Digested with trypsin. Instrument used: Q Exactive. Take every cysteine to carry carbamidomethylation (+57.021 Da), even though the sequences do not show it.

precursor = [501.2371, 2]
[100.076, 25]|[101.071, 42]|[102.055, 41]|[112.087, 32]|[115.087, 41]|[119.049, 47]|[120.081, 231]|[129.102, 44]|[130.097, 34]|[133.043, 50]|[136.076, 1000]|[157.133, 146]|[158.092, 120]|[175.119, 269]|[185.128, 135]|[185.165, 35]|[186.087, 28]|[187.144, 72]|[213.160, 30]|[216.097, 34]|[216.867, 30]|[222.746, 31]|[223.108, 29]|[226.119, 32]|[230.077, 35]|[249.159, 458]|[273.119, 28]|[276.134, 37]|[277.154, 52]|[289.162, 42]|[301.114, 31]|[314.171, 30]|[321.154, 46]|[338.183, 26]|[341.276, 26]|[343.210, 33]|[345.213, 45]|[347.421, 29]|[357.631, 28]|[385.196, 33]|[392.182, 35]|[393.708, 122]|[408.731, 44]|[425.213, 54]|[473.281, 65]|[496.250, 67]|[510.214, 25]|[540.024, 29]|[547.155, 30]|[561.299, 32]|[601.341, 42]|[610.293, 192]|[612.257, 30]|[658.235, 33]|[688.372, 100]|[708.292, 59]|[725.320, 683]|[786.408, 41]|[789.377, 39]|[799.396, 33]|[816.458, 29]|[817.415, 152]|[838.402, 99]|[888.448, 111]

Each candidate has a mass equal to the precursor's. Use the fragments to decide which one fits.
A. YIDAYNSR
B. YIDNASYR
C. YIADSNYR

Answer: B
A count of matched b and y ions gives 6 for A, 9 for B and 5 for C.

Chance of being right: 99%
Peak assignments: imm Y (136.076), y6 (725.320), a2 (249.159), y1 (175.119), y5 (610.293), y1-NH3 (158.092), y7 (838.402), y4 (496.250), y6-NH3 (708.292), y3 (425.213), b2 (277.154), y2-NH3 (321.154), DN internal (230.077), b3 (392.182), imm R-NH3 (112.087), DNA internal (301.114), NA internal (186.087), NAS internal (273.119), y2 (338.183)
Likely co-fragmented peptide: LAESQNALR, charge 2, m/z 501.27; its peaks: b2 (185.128), b3 (314.171), y4 (473.281), y5 (601.341), y6 (688.372), y7 (817.415), y8 (888.448)